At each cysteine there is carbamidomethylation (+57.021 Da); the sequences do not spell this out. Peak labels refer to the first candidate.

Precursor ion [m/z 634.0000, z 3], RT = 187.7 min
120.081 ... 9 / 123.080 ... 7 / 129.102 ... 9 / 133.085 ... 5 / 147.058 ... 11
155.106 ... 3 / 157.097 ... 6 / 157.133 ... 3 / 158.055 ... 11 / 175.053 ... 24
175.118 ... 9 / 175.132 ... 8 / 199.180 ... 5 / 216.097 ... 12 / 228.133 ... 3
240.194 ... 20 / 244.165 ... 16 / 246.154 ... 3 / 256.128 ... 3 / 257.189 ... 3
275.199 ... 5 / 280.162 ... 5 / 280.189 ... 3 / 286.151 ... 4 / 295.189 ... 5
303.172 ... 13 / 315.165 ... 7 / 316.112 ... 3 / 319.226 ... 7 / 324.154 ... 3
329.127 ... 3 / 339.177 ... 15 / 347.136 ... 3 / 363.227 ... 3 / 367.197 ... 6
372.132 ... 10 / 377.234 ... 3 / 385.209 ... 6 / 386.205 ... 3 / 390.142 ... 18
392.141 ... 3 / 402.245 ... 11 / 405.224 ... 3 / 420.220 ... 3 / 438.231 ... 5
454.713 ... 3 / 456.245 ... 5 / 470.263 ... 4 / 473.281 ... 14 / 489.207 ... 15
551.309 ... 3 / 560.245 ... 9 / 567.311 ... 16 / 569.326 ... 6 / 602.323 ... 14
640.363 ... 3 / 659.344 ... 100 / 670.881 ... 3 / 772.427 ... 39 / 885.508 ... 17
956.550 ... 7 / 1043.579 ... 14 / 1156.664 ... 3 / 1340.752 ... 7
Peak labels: 175.118 y1+; 246.154 y2+; 303.172 y3+; 402.245 y4+; 473.281 y5+; 602.323 y6+; 659.344 y7+; 772.427 y8+; 885.508 y9+; 956.550 y10+; 1043.579 y11+; 1156.664 y12+; 1340.752 y14+; 670.881 y14++; 175.053 b1+; 390.142 b3+; 489.207 b4+; 560.245 b5+; 286.151 y3-NH3+; 470.263 y10-NH3++; 372.132 b3-H2O+; 147.058 a1+; 129.102 internal-VG-CO; 157.097 internal-VG; 216.097 internal-SQ; 228.133 internal-QV; 256.128 internal-APS; 315.165 internal-SQV; 385.209 internal-PSLS; 456.245 internal-PSLSA; 569.326 internal-PSLSAL
First choice: (carb)-MSQVAPSLSALIGEAVGAR
Posterior probability: 99%
Molecular formula: C80H138N24O27S
Calculated mass: 1898.9884 Da
Precursor error: -5.4 ppm
From protein: Nucleolar protein 56 (NOP56, O00567)
Protein positions: 289-307
Precursor neutral mass: 1898.978 Da
Order not shown by the fragments: S2-Q3, P6-S7

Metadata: Biological source: Homo sapiens. Conditions of this sample: run type: fraction series; strain: HEK293; material: cells; dose: 1 mg peptide; fraction: 01. The enzyme used for digestion was trypsin. Tandem mass spectra were obtained by HCD.